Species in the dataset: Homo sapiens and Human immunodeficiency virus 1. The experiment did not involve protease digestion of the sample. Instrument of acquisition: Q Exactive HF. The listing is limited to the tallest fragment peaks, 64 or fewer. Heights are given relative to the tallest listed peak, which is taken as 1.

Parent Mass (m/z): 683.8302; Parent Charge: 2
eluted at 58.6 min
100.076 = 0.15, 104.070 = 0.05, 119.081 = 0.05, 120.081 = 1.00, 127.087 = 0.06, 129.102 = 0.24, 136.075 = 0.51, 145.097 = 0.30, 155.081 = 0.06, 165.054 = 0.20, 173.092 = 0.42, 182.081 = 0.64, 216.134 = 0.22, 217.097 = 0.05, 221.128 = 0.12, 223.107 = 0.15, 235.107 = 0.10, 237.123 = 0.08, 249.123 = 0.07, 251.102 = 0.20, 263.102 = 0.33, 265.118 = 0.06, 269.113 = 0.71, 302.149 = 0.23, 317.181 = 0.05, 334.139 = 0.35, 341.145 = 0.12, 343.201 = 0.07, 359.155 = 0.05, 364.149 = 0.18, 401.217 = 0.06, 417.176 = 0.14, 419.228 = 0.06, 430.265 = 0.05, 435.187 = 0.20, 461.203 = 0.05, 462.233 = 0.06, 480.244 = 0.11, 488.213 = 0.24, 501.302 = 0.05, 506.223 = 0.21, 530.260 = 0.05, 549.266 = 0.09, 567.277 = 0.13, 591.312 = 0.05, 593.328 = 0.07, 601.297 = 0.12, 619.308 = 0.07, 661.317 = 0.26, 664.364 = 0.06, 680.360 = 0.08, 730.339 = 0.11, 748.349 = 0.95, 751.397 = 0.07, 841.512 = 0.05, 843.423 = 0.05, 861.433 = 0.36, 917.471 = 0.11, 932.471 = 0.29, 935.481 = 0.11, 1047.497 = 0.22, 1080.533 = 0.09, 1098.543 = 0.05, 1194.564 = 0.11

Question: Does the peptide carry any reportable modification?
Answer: No, nothing to report.

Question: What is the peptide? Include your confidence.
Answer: ATFDAISKTYSY - 99%

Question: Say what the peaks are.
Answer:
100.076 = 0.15 none, 104.070 = 0.05 none, 119.081 = 0.05 none, 120.081 = 1.00 F immonium, 127.087 = 0.06 none, 129.102 = 0.24 none, 136.075 = 0.51 Y immonium, 145.097 = 0.30 a2, 155.081 = 0.06 b2-H2O, 165.054 = 0.20 none, 173.092 = 0.42 b2, 182.081 = 0.64 y1, 216.134 = 0.22 SK internal, 217.097 = 0.05 none, 221.128 = 0.12 TF-CO internal, 223.107 = 0.15 none, 235.107 = 0.10 FD-CO internal, 237.123 = 0.08 TY-CO internal, 249.123 = 0.07 TF internal, 251.102 = 0.20 y2-H2O, 263.102 = 0.33 FD internal, 265.118 = 0.06 TY internal, 269.113 = 0.71 y2, 302.149 = 0.23 b3-H2O, 317.181 = 0.05 SKT internal, 334.139 = 0.35 FDA internal, 341.145 = 0.12 none, 343.201 = 0.07 none, 359.155 = 0.05 none, 364.149 = 0.18 TFD internal, 401.217 = 0.06 none, 417.176 = 0.14 b4-H2O, 419.228 = 0.06 none, 430.265 = 0.05 ISKT internal, 435.187 = 0.20 b4, 461.203 = 0.05 none, 462.233 = 0.06 none, 480.244 = 0.11 SKTY internal, 488.213 = 0.24 b5-H2O, 501.302 = 0.05 none, 506.223 = 0.21 b5, 530.260 = 0.05 none, 549.266 = 0.09 none, 567.277 = 0.13 none, 591.312 = 0.05 a6, 593.328 = 0.07 none, 601.297 = 0.12 b6-H2O, 619.308 = 0.07 b6, 661.317 = 0.26 y5, 664.364 = 0.06 none, 680.360 = 0.08 none, 730.339 = 0.11 y6-H2O, 748.349 = 0.95 y6, 751.397 = 0.07 none, 841.512 = 0.05 none, 843.423 = 0.05 y7-H2O, 861.433 = 0.36 y7, 917.471 = 0.11 b9-H2O, 932.471 = 0.29 y8, 935.481 = 0.11 b9, 1047.497 = 0.22 y9, 1080.533 = 0.09 b10-H2O, 1098.543 = 0.05 b10, 1194.564 = 0.11 y10

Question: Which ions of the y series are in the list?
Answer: y1, y2, y5, y6, y7, y8, y9 and y10.